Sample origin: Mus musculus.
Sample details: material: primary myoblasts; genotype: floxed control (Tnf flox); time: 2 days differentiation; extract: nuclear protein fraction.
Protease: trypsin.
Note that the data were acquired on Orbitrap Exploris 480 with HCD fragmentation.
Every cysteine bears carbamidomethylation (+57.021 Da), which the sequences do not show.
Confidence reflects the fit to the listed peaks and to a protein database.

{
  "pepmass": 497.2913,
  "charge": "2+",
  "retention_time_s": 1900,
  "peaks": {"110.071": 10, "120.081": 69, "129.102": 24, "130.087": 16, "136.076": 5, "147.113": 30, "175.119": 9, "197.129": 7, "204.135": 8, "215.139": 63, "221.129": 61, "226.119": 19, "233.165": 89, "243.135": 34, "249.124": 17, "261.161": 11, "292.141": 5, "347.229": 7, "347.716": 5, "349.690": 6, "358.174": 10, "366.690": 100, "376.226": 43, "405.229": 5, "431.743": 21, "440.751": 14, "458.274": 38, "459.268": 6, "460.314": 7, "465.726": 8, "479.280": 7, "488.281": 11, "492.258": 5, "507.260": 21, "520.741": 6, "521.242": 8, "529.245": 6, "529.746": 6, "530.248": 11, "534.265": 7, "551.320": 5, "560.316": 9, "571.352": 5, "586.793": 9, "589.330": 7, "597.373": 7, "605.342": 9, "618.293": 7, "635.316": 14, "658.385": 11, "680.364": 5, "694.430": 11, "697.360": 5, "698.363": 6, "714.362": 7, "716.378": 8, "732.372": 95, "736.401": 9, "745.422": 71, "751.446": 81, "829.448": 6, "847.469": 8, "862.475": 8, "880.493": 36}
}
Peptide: LEGPHLSLK, near certain
Formula: C45H76N12O13 | Intensity explained: 36% | Bonds covered: 7 of 8 | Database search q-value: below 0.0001 | From protein: AHNAK nucleoprotein (Ahnak, E9Q616) | Residues: 5053-5061 | Species: Mus musculus | Precursor neutral mass: 992.568 Da | Order not shown by the fragments: S7-L8
Ion assignments: 147.113: y1 | 347.229: y3 | 460.314: y4 | 597.373: y5 | 694.430: y6 | 347.716: y6++ | 751.446: y7 | 376.226: y7++ | 880.493: y8 | 440.751: y8++ | 243.135: b2 | 534.265: b5 | 847.469: b8 | 129.102: y1-H2O | 130.087: y1-NH3 | 862.475: y8-H2O | 431.743: y8-H2O++ | 716.378: b7-H2O | 215.139: a2 | 488.281: prec-H2O++ | 292.141: internal-GPH | 110.071: imm H